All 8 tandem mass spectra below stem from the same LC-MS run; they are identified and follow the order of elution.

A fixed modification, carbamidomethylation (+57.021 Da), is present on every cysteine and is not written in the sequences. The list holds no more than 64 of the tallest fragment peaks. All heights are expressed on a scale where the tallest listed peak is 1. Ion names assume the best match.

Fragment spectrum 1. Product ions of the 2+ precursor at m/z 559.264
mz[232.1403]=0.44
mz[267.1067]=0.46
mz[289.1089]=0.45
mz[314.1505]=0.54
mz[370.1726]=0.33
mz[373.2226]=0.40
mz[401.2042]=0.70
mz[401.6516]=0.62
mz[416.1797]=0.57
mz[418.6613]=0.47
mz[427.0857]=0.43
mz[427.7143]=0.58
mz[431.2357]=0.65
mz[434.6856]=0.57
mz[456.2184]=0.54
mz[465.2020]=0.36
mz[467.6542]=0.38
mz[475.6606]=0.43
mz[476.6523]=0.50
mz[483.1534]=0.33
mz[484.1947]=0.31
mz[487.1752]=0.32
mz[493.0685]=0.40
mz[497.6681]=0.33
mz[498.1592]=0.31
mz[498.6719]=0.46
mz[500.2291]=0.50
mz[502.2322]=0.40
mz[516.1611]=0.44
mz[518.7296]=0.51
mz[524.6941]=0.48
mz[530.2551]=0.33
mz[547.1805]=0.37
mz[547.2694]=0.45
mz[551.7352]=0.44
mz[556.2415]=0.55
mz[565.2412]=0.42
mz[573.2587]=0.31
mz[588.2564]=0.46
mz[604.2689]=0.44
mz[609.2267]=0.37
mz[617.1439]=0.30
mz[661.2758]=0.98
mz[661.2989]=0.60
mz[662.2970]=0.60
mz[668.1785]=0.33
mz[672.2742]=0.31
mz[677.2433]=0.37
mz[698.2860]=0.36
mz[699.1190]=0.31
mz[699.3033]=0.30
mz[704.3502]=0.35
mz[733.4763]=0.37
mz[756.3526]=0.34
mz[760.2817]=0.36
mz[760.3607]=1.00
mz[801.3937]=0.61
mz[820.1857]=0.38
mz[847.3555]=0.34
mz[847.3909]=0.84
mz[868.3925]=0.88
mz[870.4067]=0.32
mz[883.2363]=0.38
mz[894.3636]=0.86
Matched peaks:
232.1403,y2
604.2689,y6
760.3607,y8
847.3909,y9
Assignment: AAQSVGEAGDGR, good
Elemental formula: C43H72N16O19
Intensity explained: 9%
Protein match: TetR-family transcriptional regulator (CCNA_02884, A0A0H3CAY2)
Taxon: Caulobacter vibrioides

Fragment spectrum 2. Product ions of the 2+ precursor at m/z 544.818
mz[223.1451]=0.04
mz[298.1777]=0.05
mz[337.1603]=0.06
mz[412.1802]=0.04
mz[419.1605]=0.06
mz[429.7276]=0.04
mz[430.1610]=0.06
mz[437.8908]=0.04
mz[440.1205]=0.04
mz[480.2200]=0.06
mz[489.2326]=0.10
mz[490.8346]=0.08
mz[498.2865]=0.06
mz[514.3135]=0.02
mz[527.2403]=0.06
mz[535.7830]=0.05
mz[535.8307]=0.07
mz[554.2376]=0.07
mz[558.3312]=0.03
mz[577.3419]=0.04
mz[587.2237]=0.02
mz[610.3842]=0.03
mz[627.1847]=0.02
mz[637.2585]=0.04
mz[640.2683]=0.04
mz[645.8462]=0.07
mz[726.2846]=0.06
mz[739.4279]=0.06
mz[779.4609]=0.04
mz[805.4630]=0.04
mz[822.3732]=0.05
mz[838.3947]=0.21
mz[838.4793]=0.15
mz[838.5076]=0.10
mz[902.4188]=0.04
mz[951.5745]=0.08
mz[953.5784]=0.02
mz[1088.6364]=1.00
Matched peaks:
610.3842,y5
739.4279,y6
838.4793,y7
951.5745,y8
1088.6364,parent
Assignment: HIVELGHKR, good
Elemental formula: C48H81N17O12
Intensity explained: 42%
Protein match: LacI-family transcriptional regulator (CCNA_01556, A0A0H3C7Q7)
Taxon: Caulobacter vibrioides

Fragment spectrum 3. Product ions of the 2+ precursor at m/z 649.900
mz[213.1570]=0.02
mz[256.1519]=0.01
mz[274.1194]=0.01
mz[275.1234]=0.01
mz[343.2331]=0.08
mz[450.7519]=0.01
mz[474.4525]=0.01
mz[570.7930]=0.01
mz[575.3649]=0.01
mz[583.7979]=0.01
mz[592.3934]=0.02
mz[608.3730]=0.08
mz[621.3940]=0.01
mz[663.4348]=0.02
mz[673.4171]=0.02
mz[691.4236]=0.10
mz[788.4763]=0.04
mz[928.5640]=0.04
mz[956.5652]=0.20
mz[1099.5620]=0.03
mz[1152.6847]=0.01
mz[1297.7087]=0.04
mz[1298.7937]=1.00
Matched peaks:
343.2331,y3
608.3730,y6
691.4236,b7
788.4763,b8
956.5652,b10
1152.6847,b12
673.4171,b7-H2O
928.5640,a10
1298.7937,parent
Assignment: RPPVAVAPPAPVK, good
Elemental formula: C61H103N17O14
Intensity explained: 87%
Protein match: Conserved hypothetical membrane protein (CCNA_00707, A0A0H3C6E7)
Taxon: Caulobacter vibrioides

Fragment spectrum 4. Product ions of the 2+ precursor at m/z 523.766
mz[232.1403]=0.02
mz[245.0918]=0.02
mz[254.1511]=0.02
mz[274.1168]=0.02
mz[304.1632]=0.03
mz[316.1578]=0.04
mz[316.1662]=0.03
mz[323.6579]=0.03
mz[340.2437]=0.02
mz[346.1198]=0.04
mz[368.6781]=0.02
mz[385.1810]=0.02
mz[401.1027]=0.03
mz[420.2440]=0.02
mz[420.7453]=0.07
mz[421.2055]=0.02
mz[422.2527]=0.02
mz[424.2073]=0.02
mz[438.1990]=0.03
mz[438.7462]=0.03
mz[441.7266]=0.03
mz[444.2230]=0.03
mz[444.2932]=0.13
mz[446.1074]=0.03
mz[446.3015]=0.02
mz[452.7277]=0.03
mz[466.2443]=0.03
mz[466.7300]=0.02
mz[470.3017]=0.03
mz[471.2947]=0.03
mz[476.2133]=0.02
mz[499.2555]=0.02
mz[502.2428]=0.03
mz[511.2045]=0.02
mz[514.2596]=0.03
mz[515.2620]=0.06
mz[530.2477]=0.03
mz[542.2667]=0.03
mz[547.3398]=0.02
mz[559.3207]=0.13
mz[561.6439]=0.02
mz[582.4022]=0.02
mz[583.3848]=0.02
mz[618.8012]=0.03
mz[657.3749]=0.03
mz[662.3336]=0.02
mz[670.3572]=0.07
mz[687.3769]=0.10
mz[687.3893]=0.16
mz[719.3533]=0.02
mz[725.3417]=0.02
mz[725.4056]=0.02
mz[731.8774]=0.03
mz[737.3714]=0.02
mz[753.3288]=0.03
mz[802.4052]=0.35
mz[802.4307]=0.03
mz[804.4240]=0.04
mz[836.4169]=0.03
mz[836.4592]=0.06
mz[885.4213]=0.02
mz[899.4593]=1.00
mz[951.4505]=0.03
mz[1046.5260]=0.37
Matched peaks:
444.2932,y4
559.3207,y5
687.3769,y6
802.4052,y7
899.4593,y8
670.3572,y6-NH3
1046.5260,parent
Assignment: FPDQDGVIR, firm
Elemental formula: C46H71N13O15
Intensity explained: 55%
Protein match: TonB-dependent receptor (CCNA_01021, A0A0H3C6A4)
Taxon: Caulobacter vibrioides

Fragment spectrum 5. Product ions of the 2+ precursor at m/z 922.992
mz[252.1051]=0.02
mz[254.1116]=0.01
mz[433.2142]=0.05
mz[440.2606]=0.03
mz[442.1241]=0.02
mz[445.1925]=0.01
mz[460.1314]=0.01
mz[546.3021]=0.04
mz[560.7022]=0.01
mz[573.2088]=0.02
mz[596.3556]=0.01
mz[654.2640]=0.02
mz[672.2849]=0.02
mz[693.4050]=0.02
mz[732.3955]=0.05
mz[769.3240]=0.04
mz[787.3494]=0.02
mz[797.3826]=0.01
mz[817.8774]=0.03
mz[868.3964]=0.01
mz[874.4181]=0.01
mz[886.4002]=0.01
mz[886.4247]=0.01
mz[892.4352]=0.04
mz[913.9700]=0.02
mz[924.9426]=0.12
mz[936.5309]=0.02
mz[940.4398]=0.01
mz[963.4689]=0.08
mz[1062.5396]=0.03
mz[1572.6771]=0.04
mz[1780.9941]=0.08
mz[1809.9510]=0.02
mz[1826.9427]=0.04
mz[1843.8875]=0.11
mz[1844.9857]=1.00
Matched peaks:
440.2606,y4
596.3556,y6
693.4050,y7
936.5309,y10
252.1051,b2
892.4352,b9-NH3
1844.9857,parent
Assignment: HNGGM[Oxidation]GLLLSGVPGVPPAR, good
Elemental formula: C80H133N25O23S
Intensity explained: 54%
Protein match: Alanine dehydrogenase (CCNA_03689, A0A0H3CC84)
Taxon: Caulobacter vibrioides

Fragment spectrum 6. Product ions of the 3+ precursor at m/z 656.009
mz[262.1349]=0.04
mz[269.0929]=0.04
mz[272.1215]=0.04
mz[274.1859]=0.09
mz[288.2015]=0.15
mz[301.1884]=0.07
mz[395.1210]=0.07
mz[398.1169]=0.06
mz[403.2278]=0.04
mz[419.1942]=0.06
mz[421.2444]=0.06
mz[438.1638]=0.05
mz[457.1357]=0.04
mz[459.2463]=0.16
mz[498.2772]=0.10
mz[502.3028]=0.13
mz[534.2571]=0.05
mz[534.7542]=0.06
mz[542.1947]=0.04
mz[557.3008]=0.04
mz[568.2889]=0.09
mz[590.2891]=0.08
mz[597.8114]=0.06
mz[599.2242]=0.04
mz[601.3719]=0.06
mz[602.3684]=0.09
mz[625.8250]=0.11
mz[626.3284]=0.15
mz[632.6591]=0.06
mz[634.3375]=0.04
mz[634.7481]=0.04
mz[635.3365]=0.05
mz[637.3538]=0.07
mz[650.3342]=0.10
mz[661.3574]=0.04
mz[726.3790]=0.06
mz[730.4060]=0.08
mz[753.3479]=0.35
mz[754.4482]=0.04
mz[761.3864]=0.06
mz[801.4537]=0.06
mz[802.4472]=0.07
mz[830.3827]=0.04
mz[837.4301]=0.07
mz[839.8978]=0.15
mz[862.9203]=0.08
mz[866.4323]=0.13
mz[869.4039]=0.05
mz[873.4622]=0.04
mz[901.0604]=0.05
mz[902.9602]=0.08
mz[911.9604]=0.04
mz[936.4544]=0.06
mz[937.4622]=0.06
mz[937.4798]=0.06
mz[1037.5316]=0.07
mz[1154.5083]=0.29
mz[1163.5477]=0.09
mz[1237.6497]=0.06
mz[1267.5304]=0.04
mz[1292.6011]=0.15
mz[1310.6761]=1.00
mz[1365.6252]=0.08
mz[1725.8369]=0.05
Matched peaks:
459.2463,y3
590.2891,y4
753.3479,y5
866.4323,y6
937.4798,y7
862.9203,y16 2+
754.4482,b8
421.2444,b9 2+
761.3864,y14-NH3 2+
650.3342,parent-NH3 3+
Assignment: KIADAVGVSSTALYMHFR, good
Elemental formula: C88H140N24O25S
Intensity explained: 19%
Protein match: TetR-family transcriptional regulator (CCNA_01248, A0A0H3C8Z6)
Taxon: Caulobacter vibrioides

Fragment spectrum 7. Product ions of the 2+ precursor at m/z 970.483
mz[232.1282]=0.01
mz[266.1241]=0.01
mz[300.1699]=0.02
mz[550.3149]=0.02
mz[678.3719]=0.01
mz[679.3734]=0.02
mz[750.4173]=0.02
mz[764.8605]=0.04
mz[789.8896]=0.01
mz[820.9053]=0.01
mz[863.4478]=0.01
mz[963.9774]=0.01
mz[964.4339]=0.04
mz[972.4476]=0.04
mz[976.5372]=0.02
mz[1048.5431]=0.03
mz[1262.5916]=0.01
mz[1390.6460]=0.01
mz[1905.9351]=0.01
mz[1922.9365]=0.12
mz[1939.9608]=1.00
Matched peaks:
964.4339,y8
1262.5916,y11
1390.6460,y12
820.9053,y14 2+
300.1699,b2
550.3149,b4
678.3719,b5
863.4478,b7
976.5372,b8
1939.9608,parent
Assignment: LWLHQANINMNEMIGR, good
Elemental formula: C84H134N26O23S2
Intensity explained: 79%
Protein match: 3-oxoacyl-(Acyl-carrier-protein) synthase III (CCNA_01509, A0A0H3C9K7)
Taxon: Caulobacter vibrioides

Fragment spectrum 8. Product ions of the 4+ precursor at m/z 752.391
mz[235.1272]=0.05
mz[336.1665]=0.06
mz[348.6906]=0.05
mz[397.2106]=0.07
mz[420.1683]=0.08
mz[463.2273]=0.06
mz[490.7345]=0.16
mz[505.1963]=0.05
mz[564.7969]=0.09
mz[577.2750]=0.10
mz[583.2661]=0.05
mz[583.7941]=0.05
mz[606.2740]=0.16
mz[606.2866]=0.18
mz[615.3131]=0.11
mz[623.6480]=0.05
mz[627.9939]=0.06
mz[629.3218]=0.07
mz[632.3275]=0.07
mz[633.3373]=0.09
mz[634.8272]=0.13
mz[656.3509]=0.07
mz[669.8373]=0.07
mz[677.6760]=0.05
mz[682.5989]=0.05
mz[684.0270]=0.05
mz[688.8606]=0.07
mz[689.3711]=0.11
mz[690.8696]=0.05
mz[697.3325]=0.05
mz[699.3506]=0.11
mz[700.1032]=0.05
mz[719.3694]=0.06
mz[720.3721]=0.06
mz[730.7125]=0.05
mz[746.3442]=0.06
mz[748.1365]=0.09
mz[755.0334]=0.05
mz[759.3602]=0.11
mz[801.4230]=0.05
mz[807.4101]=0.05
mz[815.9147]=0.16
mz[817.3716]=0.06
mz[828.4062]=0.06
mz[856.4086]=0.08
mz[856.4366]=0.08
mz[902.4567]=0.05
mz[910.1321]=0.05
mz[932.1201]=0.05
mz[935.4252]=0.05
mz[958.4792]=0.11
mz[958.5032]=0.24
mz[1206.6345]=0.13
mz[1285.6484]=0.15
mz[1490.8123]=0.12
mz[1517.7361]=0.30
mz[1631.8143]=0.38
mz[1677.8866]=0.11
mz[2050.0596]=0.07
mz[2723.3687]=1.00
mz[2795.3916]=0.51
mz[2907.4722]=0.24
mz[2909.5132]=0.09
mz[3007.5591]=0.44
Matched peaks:
606.2866,y6
719.3694,y7
856.4366,y8
1285.6484,y13
1517.7361,y15
759.3602,y15 2+
815.9147,y16 2+
2723.3687,y26
932.1201,y27 3+
699.3506,y27 4+
2907.4722,y28
958.5032,b9
632.3275,b12 2+
688.8606,b13 2+
2050.0596,b20
684.0270,b20 3+
634.8272,y13-NH3 2+
807.4101,y16-NH3 2+
748.1365,parent-NH3 4+
397.2106,int. APID
463.2273,int. PIDH
Assignment: VLAPIDHPDPAHLLMTGTGLTHLGSAESR, good
Elemental formula: C131H212N38O41S
Intensity explained: 44%
Protein match: Fumarylacetoacetate (FAA) hydrolase family protein (CCNA_01486, A0A0H3C821)
Taxon: Caulobacter vibrioides

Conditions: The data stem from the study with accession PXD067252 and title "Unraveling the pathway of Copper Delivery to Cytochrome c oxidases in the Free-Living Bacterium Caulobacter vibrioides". The sample analysed here came from Caulobacter vibrioides NA1000. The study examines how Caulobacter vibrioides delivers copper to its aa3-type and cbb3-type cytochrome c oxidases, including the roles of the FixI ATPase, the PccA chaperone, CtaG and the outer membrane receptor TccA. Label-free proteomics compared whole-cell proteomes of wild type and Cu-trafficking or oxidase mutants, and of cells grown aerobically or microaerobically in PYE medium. Experimental condition: strain: NA1000; material: whole cells. The proteins were cleaved with trypsin. Spectrometer: timsTOF Pro.